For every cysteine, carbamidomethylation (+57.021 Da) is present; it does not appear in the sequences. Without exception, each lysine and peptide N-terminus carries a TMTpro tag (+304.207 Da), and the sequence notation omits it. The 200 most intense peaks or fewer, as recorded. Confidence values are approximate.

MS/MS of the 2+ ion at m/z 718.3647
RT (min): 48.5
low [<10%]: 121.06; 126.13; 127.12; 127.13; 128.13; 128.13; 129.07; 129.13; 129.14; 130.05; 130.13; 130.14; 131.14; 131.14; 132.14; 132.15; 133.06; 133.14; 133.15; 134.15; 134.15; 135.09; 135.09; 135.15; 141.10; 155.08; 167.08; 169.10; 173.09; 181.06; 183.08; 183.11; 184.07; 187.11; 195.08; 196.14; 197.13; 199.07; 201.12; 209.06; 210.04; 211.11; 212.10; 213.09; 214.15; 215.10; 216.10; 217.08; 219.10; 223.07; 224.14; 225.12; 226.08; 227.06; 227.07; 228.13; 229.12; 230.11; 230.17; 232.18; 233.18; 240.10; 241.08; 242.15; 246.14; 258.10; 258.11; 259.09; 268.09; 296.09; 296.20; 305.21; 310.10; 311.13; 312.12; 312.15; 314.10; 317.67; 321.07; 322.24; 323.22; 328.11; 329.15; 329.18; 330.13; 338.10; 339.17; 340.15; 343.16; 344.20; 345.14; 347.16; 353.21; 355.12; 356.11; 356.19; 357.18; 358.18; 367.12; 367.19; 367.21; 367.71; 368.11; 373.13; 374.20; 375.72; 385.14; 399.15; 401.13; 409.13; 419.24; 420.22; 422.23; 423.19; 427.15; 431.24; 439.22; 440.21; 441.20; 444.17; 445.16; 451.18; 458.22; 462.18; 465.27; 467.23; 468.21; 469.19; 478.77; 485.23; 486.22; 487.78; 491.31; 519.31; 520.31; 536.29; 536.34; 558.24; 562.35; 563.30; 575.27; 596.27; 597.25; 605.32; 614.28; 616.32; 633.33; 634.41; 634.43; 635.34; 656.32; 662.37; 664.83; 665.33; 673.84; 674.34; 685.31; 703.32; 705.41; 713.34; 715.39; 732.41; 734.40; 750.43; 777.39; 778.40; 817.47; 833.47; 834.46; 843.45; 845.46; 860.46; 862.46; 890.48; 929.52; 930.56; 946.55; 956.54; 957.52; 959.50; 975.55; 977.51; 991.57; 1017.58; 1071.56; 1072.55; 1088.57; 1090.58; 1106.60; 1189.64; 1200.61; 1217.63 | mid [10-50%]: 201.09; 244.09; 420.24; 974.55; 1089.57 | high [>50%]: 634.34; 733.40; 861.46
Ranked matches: {"DVDVQIDQEA": "high"}
Elemental formula: C54[13C]7H99N13[15N]2O24
Matched intensity: 77%
Bonds covered: 8 of 9
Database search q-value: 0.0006
Source protein: V-type proton ATPase subunit E 1 (Atp6v1e1, P50518)
Taxon: Mus musculus
Peptide ends: one end was not made by the enzyme
Peak annotations:
  126.13 reporter
  127.12 reporter
  127.13 reporter
  128.13 reporter
  128.13 reporter
  129.13 reporter
  129.14 reporter
  130.13 reporter
  130.14 reporter
  131.14 reporter
  131.14 reporter
  132.14 reporter
  132.15 reporter
  133.14 reporter
  133.15 reporter
  134.15 reporter
  134.15 reporter
  135.15 reporter
  187.11 VD-CO internal
  201.09 y2-H2O
  201.12 ID-CO internal
  214.15 QI-CO internal
  215.10 VD internal
  216.10 DQ-CO internal
  219.10 y2
  228.13 VQ internal
  229.12 ID internal
  230.11 QE-CO internal
  240.10 QE-H2O internal
  242.15 QI internal
  244.09 DQ internal
  258.11 QE internal
  305.21 cleaved tag
  329.15 y3-H2O
  330.13 y3-NH3
  343.16 DVQ internal
  347.16 y3
  355.12 DQE-H2O internal
  357.18 QID internal
  358.18 QID internal iso1
  373.13 DQE internal
  420.24 b1
  444.17 y4-H2O
  445.16 y4-NH3
  462.18 y4
  485.23 QIDQ internal
  486.22 IDQE internal
  491.31 a2
  519.31 b2
  520.31 b2 iso1
  558.24 y5-NH3
  575.27 y5
  616.32 b3-H2O
  634.34 b3
  635.34 b3 iso1
  685.31 y6-H2O
  703.32 y6
  705.41 a4
  715.39 b4-H2O
  733.40 b4
  734.40 b4 iso1
  833.47 a5
  843.45 b5-H2O
  861.46 b5
  862.46 b5 iso1
  946.55 a6
  956.54 b6-H2O
  957.52 b6-NH3
  974.55 b6
  975.55 b6 iso1
  1071.56 b7-H2O
  1072.55 b7-NH3
  1089.57 b7
  1090.58 b7 iso1
  1189.64 a8
  1200.61 b8-NH3
  1217.63 b8

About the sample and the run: The sample analysed here came from Mus musculus. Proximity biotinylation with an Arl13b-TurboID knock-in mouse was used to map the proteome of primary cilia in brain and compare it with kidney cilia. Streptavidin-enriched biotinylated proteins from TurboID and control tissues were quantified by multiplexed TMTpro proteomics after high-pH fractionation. Sample details: extract: streptavidin-enriched biotinylated proteins; fraction: fraction 1. The proteins were cleaved with trypsin. Fragmented using HCD.